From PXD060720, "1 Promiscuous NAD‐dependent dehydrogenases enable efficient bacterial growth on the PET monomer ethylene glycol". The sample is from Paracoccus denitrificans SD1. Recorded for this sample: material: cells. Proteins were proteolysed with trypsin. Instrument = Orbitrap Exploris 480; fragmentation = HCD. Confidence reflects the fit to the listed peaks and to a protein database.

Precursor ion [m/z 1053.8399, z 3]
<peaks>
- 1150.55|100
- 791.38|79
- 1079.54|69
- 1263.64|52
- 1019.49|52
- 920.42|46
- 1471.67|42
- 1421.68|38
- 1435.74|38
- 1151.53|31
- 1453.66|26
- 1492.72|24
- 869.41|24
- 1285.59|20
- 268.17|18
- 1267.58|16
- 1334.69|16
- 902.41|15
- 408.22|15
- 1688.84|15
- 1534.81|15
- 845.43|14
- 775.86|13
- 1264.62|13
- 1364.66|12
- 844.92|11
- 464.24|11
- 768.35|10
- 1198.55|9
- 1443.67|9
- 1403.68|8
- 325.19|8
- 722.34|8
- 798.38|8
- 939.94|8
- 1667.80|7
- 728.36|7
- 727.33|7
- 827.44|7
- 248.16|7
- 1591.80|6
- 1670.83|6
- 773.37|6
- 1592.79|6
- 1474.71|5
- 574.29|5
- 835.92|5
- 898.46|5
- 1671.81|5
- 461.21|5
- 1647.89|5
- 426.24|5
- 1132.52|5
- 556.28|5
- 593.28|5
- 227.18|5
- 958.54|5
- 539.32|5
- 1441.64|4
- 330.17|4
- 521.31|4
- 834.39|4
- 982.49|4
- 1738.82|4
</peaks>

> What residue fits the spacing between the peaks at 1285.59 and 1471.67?
A difference of 186.08 is observed; it matches tryptophan (W), residue mass 186.08.

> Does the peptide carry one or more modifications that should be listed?
Yes, record deamidation on N4.

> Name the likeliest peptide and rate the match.
LIDN(+0.98)GFHAPTMSWPVAGTLMVEPTESETK 0.90

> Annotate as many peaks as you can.
227.18 b(2); 248.16 y(2); 268.17 int. PVA; 325.19 int. PVAG; 426.24 int. PVAGT; 464.24 y(4); 539.32 int. PVAGTL; 593.28 y(5); 727.33 b(13)-H2O++; 773.37 y(7)-H2O; 775.86 b(14)-H2O++; 791.38 y(7); 798.38 b(7); 834.39 b(15)++; 835.92 y(16)-H2O++; 844.92 y(16)++; 845.43 y(16)++ isotope; 869.41 b(8); 902.41 y(8)-H2O; 920.42 y(8); 939.94 b(18)-H2O++; 1019.49 y(9); 1132.52 y(10)-H2O; 1198.55 b(11); 1267.58 b(12)-H2O; 1285.59 b(12); 1364.66 y(12); 1403.68 y(13)-H2O; 1421.68 y(13); 1443.67 a(13); 1453.66 b(13)-H2O; 1471.67 b(13); 1474.71 y(14)-H2O; 1492.72 y(14); 1667.80 b(15); 1670.83 y(16)-H2O; 1671.81 y(16)-NH3; 1688.84 y(16); 1738.82 b(16)

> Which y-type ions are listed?
y2, y4, y5, y7, y8, y9, y12, y13, y14 and y16.

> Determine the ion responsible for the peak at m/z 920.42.
m/z 920.42 corresponds to y(8), i.e. the last 8 residues (EPTESETK), charge 1+.

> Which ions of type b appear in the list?
b2, b7, b8, b11, b12, b13, b15 and b16.